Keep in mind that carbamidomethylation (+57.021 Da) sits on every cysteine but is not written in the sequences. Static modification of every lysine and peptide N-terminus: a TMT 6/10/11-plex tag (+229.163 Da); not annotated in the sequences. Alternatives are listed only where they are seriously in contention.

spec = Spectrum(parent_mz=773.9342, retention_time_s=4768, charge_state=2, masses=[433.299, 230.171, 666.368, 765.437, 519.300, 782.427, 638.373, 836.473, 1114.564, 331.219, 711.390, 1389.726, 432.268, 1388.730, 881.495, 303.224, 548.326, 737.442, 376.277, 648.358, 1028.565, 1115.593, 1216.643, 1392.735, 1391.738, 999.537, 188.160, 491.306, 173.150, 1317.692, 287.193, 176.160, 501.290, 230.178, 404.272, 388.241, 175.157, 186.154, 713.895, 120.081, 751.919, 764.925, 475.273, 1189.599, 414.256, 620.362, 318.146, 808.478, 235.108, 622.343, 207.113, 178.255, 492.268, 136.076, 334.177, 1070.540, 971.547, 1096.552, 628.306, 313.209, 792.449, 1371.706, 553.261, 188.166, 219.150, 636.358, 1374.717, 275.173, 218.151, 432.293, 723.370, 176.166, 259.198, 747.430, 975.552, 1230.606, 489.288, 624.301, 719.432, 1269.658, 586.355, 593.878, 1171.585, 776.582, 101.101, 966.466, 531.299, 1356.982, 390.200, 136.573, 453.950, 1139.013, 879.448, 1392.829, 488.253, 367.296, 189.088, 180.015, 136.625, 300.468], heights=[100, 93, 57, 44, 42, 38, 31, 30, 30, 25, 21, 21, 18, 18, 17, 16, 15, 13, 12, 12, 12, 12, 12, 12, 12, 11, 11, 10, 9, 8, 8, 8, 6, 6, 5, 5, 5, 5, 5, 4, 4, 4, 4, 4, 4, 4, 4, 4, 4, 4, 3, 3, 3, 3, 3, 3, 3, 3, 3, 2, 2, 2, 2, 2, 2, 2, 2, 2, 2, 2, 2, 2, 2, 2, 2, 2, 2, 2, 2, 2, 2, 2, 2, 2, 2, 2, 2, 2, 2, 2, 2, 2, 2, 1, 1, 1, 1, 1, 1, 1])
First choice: TTSFVAYDGK - very high
Formula: C65[13C]8H113N13[15N]2O21 | Calculated mass: 1545.8445 Da | Precursor error: +6.1 ppm | Explained intensity: 76% | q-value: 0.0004 | Order taken from the database: none
Peak labels: y1 +K 376.277, y2 +G 433.299, y3 +D 548.326, y4 +Y 711.390, y5 +A 782.427, y6 +V 881.495, y7 +F 1028.565, y8 +S 1115.593, y9 +T 1216.643, b1 +T 331.219, b2 +T 432.268, b3 +S 519.300, b4 +F 666.368, b5 +V 765.437, b6 +A 836.473, b7 +Y 999.537, b8 +D 1114.564, b9 +G 1171.585, y3-NH3 531.299, b2-H2O 414.256, b3-H2O 501.290, b4-H2O 648.358, b5-H2O 747.430, b8-H2O 1096.552, a1 303.224, a2 404.272, a3 491.306, a4 638.373, a5 737.442, a6 808.478, a7 971.547, p-H2O(2+) 764.925, int TS 189.088, int SF-CO 207.113, int SF 235.108, int SFV 334.177, imm. F 120.081, imm. Y 136.076, tag ion 230.171

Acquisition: The sample is from Desulfitobacterium hafniense DCB-2. Conditions of this sample: strain: DCB-2; material: cells; extract: OFF-Gel peptide fraction; fraction: 06. For digestion, trypsin was used. Mass spectrometer Orbitrap Fusion Lumos, fragmentation HCD.